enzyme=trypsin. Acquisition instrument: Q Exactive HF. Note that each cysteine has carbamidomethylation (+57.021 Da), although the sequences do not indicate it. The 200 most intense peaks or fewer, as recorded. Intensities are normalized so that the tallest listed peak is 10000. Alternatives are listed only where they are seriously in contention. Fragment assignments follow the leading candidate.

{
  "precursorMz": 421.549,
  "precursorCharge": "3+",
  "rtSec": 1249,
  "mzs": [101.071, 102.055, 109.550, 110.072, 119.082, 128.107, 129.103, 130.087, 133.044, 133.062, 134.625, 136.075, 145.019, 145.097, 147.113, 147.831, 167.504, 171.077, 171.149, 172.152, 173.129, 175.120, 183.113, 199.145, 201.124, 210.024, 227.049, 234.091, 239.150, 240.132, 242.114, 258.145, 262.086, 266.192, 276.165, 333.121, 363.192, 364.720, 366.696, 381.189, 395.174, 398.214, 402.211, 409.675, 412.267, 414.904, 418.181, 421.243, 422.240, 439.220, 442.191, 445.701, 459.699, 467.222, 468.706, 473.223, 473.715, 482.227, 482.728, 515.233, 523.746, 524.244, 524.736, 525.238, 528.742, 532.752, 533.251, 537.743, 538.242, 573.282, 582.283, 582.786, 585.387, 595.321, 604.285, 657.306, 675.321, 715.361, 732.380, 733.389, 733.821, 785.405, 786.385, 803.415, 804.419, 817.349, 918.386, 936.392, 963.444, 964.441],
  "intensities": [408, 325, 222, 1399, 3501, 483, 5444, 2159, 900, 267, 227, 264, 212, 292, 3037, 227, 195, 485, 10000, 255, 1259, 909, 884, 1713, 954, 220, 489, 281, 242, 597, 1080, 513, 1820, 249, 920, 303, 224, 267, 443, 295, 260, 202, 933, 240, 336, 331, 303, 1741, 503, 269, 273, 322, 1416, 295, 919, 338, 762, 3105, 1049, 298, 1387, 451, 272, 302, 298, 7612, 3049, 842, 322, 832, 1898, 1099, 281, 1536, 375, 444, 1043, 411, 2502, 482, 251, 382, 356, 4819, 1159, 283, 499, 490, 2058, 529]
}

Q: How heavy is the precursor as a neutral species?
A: 1261.625 Da, found by subtracting 1.00728 from the m/z and multiplying the difference by 3.

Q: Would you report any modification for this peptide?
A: No, nothing to report.

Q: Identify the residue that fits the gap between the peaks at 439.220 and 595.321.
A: Gap 156.101: arginine (R), residue mass 156.101.

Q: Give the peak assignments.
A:
m/z 147.113: y1
m/z 439.220: y3
m/z 595.321: y4
m/z 732.380: y5
m/z 366.696: y5++
m/z 803.415: y6
m/z 402.211: y6++
m/z 963.444: y7
m/z 482.227: y7++
m/z 532.752: y8++
m/z 582.283: y9++
m/z 199.145: b2
m/z 129.103: y1-H2O
m/z 130.087: y1-NH3
m/z 258.145: y2-H2O
m/z 715.361: y5-NH3
m/z 785.405: y6-H2O
m/z 786.385: y6-NH3
m/z 473.223: y7-H2O++
m/z 473.715: y7-NH3++
m/z 523.746: y8-H2O++
m/z 573.282: y9-H2O++
m/z 171.149: a2
m/z 173.129: internal VT-CO
m/z 183.113: internal VT-H2O
m/z 201.124: internal VT
m/z 234.091: internal TC-CO
m/z 262.086: internal TC
m/z 333.121: internal TCA
m/z 525.238: internal CAHR
m/z 102.055: E immonium
m/z 110.072: H immonium
m/z 133.044: C(cam) immonium
m/z 136.075: Y immonium
m/z 172.152: a2 isotope
m/z 482.728: y7++ isotope
m/z 524.244: y8-H2O++ isotope
m/z 533.251: y8++ isotope
m/z 582.786: y9++ isotope
m/z 733.389: y5 isotope
m/z 804.419: y6 isotope
m/z 964.441: y7 isotope

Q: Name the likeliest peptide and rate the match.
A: VVTCAHRYEK
Confidence in the match: very strong, 99%